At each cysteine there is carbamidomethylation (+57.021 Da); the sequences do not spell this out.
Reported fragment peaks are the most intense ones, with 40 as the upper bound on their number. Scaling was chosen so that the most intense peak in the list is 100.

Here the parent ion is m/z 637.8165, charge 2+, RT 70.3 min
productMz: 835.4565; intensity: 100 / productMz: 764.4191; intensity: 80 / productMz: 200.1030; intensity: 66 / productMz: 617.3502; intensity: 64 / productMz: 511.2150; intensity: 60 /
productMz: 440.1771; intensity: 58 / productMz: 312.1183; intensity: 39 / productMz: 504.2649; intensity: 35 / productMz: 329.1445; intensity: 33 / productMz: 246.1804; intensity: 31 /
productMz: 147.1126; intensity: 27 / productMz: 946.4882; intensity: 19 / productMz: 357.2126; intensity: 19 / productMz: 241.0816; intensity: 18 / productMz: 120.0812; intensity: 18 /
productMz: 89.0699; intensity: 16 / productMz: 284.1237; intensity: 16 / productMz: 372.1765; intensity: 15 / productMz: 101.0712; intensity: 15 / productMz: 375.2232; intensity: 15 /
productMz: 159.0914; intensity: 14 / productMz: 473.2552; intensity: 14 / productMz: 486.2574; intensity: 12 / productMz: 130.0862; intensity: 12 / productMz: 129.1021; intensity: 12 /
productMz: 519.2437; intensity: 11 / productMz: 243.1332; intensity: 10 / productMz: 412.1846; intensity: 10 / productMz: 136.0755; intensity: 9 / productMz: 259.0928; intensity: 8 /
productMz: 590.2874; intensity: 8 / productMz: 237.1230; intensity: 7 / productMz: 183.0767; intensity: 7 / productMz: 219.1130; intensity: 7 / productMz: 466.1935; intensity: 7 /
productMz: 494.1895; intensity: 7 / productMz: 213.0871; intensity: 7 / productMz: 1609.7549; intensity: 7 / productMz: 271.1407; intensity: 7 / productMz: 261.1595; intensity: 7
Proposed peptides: {"[-17.0265]-QEAQAFLEEVK": "99%"}
Modifications: cyclisation to pyroglutamate on the N-terminus | Backbone bonds with an ion: 9 of 10 | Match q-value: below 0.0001 | Protein: Importin N-terminal domain-containing protein (SMACR_03497, A0A8S8ZF36) | Protein positions: 36-46 | Protein's organism: Sordaria macrospora
Ion assignments: 101.07: Imm-Q, 120.08: Imm-F, 129.10: y1-H2O, 130.09: y1-NH3, 147.11: y1, 200.10: int(AQ), 213.09: a2, 219.11: int(AF), 241.08: b2, 243.13: int(LE), 246.18: y2, 259.09: int(EE), 261.16: int(FL), 271.14: int(AQA), 284.12: a3, 312.12: b3, 329.14: int(EAQ), 357.21: y3-H2O, 372.18: int(LEE), 375.22: y3, 412.18: a4, 440.18: b4, 473.26: y8-H2O^2+, 486.26: y4-H2O, 494.19: b5-NH3, 504.26: y4, 511.22: b5, 519.24: int(FLEE), 617.35: y5, 764.42: y6, 835.46: y7, 946.49: y8-NH3

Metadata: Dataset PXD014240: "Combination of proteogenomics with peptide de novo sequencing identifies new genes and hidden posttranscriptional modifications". The sample material stems from Sordaria macrospora. The proteins underwent trypsin digestion.